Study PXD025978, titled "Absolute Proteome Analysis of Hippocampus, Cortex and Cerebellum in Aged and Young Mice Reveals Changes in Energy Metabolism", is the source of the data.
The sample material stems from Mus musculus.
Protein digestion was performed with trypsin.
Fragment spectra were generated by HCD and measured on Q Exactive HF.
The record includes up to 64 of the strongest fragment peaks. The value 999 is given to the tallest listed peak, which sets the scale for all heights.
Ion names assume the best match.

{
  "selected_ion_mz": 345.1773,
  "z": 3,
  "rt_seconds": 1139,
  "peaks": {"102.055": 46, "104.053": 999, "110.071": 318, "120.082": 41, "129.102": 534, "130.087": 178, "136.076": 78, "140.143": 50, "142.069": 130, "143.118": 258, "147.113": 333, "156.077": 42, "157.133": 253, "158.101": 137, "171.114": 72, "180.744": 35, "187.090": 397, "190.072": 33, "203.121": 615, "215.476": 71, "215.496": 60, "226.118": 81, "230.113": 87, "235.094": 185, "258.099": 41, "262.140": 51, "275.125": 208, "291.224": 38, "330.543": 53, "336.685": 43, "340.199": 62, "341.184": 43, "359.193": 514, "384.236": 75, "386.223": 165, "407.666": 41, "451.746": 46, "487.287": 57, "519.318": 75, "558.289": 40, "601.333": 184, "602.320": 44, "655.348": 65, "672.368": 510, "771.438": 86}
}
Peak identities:
- 147.113: y1
- 262.140: y2
- 359.193: y3
- 487.287: y4
- 601.333: y5
- 672.368: y6
- 336.685: y6(2+)
- 771.438: y7
- 386.223: y7(2+)
- 451.746: y8(2+)
- 129.102: y1-H2O
- 130.087: y1-NH3
- 341.184: y3-H2O
- 655.348: y6-NH3
- 235.094: a2
- 143.118: internal VA-CO
- 171.114: internal VA
- 340.199: internal NKP
- 104.053: imm M
Candidate: MMVANKPDK
Estimated probability: 99%
Calculated monoisotopic mass: 1032.5096 Da
Precursor error: +0.4 ppm
Matched intensity: 59%
Bonds covered: 8 of 8
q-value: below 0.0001
Source protein: Sorting nexin-2 (Snx2, Q9CWK8)
Protein's organism: Mus musculus
Order not fixed by the main ion series: none